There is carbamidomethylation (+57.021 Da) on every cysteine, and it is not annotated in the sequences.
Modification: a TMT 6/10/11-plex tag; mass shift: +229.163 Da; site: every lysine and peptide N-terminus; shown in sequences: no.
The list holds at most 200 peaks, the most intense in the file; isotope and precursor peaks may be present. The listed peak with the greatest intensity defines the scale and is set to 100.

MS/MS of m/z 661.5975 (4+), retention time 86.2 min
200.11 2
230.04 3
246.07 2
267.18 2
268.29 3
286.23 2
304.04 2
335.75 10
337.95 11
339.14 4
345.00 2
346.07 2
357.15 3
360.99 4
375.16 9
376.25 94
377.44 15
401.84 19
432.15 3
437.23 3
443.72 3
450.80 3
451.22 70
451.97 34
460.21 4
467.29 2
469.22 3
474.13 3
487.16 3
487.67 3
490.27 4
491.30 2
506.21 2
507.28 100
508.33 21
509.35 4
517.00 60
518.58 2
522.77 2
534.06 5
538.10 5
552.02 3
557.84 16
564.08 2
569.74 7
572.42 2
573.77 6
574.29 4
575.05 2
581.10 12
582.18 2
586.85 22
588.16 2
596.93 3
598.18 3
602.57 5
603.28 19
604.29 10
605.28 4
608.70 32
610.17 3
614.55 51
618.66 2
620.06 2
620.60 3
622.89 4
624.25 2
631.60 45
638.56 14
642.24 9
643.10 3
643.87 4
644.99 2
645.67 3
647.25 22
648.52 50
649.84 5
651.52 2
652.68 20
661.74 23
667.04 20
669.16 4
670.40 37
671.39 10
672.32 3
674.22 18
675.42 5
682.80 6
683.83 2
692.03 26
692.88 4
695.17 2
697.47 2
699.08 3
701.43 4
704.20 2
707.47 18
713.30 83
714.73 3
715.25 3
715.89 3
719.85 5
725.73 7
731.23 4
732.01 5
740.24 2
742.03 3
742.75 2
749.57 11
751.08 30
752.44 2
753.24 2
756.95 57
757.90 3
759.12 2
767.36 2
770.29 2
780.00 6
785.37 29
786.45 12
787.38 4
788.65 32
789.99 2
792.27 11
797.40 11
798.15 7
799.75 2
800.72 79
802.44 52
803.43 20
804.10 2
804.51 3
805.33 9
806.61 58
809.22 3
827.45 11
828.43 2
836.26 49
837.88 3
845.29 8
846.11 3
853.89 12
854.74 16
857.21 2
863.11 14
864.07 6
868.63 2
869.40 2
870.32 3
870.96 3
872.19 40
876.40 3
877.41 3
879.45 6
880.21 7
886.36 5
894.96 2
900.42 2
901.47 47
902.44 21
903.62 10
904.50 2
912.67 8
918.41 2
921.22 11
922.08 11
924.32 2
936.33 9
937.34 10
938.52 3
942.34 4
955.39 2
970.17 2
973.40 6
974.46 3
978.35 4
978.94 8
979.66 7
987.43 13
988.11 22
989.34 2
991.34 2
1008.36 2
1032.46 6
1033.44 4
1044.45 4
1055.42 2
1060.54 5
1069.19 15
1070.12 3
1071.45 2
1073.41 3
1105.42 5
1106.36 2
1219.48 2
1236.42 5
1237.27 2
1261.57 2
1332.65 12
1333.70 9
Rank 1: PYIAQVMNDAPAVASTDYMK (very high)
Mods: only the fixed ones; Molecular formula: C112[13C]8H189N25[15N]2O35S2; Calculated monoisotopic mass: 2642.3490 Da; Explained intensity: 45%; Bonds covered: 15 of 19; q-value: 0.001; Neutral mass: 2642.361 Da; Stretches of unproven order: P1-I3, A4-Q5, P11-A12
Fragment assignments: 335.75 is y3²⁺ | 376.25 is y1 | 377.44 is y1+i | 401.84 is b5²⁺ | 451.22 is b6²⁺ | 507.28 is y2 | 508.33 is y2+i | 603.28 is b3 | 604.29 is b3+i | 667.04 is b10²⁺ | 670.40 is y3 | 671.39 is y3+i | 692.03 is y11²⁺ | 749.57 is y12²⁺ | 751.08 is b12²⁺ | 767.36 is y4-H2O | 785.37 is y4 | 786.45 is y4+i | 797.40 is y13-H2O²⁺ | 800.72 is b13²⁺ | 802.44 is b5 | 803.43 is b5+i | 806.61 is y13²⁺ | 836.26 is b14²⁺ | 872.19 is y14²⁺ | 886.36 is y5 | 901.47 is b6 | 902.44 is b6+i | 973.40 is y6 | 974.46 is y6+i | 987.43 is b17²⁺ | 1032.46 is b7 | 1033.44 is b7+i | 1044.45 is y7 | 1069.19 is b18²⁺ | 1261.57 is b9 | 1332.65 is b10 | 1333.70 is b10+i

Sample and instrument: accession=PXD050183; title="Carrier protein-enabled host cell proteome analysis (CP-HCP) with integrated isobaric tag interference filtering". Sample from Escherichia coli. Recorded for this sample: strain: DH5-alpha; material: cell lysate digest; medium: LB broth. Protease for the digest: trypsin. Acquired on Orbitrap Fusion with CID. Expect fragment mass errors of up to 0.5 m/z.